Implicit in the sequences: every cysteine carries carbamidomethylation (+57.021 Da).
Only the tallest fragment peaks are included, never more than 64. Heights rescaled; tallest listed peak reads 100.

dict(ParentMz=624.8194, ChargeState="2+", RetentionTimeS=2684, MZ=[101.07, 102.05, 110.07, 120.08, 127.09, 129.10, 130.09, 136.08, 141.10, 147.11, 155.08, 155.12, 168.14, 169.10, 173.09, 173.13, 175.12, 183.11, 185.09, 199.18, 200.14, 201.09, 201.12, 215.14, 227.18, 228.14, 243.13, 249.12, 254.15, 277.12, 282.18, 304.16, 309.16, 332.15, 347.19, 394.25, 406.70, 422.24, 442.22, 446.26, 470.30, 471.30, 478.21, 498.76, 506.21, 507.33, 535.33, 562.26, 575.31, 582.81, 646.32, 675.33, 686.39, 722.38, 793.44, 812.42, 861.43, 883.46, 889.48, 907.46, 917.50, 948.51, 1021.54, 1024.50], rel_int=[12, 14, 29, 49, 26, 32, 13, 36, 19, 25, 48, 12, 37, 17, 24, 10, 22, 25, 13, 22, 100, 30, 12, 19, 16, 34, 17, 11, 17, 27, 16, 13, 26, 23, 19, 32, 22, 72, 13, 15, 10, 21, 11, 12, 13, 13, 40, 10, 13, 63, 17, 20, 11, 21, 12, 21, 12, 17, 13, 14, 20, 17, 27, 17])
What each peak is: 147.11 [y1], 347.19 [y3], 446.26 [y4], 575.31 [y5], 722.38 [y6], 907.46 [y8], 228.14 [b2], 129.10 [y1-H2O], 130.09 [y1-NH3], 200.14 [a2], 102.05 [immonium E], 120.08 [immonium F]
Possible sequences:
1) NLNNAFEVAEK	95%
Mods: none | Elemental formula: C54H85N15O19 | Calculated mass: 1247.6146 Da | Matched intensity: 24% | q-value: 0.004 | From protein: Alpha-actinin-4 (ACTN4, O43707) | Location: 223-233

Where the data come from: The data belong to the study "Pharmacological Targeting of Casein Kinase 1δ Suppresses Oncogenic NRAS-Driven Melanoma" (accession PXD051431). The sample was sourced from Homo sapiens. Experimental condition: strain: SK-MEL-103; material: cells; treatment: bait: FLAG-S-NRAS Q61R; extract: tandem affinity purification (anti-FLAG then S-protein). Digestion protease: trypsin. Fragmentation was carried out by HCD, with Q Exactive as the instrument.